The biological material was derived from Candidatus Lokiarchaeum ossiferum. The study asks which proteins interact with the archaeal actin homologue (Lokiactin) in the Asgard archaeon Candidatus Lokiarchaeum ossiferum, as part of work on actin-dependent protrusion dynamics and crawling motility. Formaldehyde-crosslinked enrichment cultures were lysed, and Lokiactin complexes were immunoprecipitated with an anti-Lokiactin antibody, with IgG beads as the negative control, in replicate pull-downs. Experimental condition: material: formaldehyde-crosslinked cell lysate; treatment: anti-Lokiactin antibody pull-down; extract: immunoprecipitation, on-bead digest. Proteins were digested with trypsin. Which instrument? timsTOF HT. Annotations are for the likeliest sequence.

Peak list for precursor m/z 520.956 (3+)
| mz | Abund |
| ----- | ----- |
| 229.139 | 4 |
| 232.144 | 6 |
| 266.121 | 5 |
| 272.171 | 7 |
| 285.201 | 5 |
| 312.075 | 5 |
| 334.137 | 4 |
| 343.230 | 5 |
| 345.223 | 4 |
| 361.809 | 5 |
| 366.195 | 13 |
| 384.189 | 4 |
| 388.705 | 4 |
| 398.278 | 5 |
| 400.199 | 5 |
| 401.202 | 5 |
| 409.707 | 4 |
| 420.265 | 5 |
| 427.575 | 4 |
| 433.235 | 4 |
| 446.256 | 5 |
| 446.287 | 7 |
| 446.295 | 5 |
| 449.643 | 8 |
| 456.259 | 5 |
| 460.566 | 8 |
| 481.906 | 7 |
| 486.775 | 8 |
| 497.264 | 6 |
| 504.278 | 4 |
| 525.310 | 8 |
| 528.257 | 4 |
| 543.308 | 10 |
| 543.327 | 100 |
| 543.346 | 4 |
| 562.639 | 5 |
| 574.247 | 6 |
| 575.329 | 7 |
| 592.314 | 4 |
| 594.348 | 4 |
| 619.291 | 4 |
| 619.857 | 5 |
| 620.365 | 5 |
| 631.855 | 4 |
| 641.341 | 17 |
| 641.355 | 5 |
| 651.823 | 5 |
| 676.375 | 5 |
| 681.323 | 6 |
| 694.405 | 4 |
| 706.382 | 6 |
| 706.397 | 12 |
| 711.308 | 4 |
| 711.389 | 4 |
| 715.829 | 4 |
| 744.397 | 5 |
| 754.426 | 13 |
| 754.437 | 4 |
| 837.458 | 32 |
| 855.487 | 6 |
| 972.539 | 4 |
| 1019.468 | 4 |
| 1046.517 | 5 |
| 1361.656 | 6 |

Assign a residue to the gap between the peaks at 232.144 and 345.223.
A residue mass of 113.084, that of leucine or isoleucine (L/I), matches the observed gap of 113.079.

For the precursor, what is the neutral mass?
1559.846 Da, found by subtracting 1.00728 from the m/z and multiplying the difference by 3.

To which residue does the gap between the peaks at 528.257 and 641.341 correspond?
The observed gap, 113.084, agrees with the residue mass of leucine or isoleucine (L/I), 113.084.

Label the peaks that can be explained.
- y2, 232.144
- y5^2+, 272.171
- y3, 345.223
- b3, 400.199
- y5-H2O, 525.310
- b4, 528.257
- y5, 543.327
- b5, 641.341
- y11-NH3^2+, 641.355
- y6, 706.382
- b6, 754.426
- b7-H2O, 837.458
- b7, 855.487

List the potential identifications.
  YVHQILTYPTLGR (99%)

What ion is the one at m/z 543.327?
At m/z 543.327 the ion is y5, which denotes the last 5 residues (PTLGR), charge 1+.

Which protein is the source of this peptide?
PhoU domain-containing protein (NEF87_002339, A0ABY6HU34), residues 206 to 218.

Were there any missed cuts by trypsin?
None were missed.

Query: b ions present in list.
b3, b4, b5, b6 and b7.